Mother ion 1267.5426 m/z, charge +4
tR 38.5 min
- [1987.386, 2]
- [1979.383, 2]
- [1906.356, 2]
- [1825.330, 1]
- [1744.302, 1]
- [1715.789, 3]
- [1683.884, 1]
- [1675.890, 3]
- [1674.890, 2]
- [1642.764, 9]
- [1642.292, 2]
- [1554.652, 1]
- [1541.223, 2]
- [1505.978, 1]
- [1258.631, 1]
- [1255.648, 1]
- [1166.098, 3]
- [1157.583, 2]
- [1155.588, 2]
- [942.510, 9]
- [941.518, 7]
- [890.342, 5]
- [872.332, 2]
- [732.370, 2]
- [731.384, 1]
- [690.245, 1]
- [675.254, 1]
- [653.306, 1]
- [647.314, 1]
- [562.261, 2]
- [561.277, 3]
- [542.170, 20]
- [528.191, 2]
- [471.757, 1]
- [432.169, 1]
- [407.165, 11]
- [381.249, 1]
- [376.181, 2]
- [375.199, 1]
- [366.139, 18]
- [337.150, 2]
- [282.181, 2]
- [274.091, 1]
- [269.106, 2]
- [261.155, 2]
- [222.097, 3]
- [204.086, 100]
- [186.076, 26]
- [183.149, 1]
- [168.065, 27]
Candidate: no reliable match
Observed mass: 5066.141 Da

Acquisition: Tissue samples come in paired C and N pieces from nine donors (G2–G10), possibly cancer and adjacent normal tissue. Plasma and RB samples were processed in triplicate with additional pretreatment variants (SMSC, RPR). Digestion: trypsin. Fragmented using HCD.